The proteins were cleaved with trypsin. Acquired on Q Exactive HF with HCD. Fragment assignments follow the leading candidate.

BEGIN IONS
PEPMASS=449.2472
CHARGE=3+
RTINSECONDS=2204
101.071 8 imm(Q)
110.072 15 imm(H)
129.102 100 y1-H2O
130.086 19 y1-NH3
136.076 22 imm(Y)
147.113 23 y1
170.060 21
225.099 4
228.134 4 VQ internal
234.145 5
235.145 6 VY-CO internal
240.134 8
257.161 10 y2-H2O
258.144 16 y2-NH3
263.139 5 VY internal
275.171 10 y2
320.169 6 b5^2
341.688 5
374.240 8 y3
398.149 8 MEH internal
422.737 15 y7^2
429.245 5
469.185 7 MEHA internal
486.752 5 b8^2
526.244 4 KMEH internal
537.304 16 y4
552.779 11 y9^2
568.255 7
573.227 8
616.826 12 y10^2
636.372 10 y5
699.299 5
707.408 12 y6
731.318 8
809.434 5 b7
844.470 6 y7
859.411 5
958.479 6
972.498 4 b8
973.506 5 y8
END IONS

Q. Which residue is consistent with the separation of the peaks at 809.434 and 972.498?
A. Subtraction gives 163.064, which matches the residue mass of tyrosine (Y) (163.063).

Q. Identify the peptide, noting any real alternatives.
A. LKMEHAVYVQK - confident

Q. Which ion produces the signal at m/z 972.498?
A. mz=972.498; ion=b8; description=the first 8 residues (LKMEHAVY), charge 1+

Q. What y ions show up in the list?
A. y1, y2, y3, y4, y5, y6, y7, y8, y9 and y10.

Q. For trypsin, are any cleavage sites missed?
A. Missed after K2; count 1.

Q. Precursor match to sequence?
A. Expected m/z 449.2481; deviation -1.9 ppm.